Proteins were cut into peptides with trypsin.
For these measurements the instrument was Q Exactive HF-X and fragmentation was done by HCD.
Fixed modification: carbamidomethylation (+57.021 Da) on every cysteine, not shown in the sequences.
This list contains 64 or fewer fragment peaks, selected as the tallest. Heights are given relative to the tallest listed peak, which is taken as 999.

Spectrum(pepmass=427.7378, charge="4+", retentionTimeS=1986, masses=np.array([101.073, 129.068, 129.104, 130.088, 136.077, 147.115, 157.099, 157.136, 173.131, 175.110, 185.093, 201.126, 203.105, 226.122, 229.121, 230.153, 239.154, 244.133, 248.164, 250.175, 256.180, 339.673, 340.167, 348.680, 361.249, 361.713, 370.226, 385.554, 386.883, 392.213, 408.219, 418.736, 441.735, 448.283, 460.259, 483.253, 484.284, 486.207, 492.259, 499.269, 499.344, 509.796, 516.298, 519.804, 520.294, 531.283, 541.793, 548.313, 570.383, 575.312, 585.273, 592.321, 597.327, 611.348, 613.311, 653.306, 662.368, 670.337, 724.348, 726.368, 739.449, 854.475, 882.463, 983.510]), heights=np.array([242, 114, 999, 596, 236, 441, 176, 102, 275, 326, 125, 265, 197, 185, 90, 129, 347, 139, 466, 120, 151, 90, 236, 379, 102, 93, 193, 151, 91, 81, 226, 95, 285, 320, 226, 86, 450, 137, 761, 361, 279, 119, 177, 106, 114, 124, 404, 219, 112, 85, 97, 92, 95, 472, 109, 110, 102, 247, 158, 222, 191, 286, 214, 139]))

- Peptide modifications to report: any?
  No, there is none to report.

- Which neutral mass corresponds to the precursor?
  Evaluating 4 × (m/z − 1.00728) gives 1706.922 Da.

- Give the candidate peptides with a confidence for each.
  VRQDNGALDKYSITK [0.99]

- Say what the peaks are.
  imm(Q) 101.073, internal GA 129.068, y1-H2O 129.104, y1-NH3 130.088, imm(Y) 136.077, y1 147.115, internal SI-CO 173.131, internal SI 201.126, internal LD 229.121, y2-H2O 230.153, b2-NH3 239.154, internal DK 244.133, y2 248.164, b2 256.180, y3 361.249, y6-NH3++ 361.713, y6++ 370.226, y7-H2O++ 418.736, y4 448.283, y8++ 484.284, b4 499.269, y9++ 519.804, y10++ 548.313, y5 611.348, b5 613.311, b6-NH3 653.306, b6 670.337, b7-NH3 724.348, y6 739.449, y7 854.475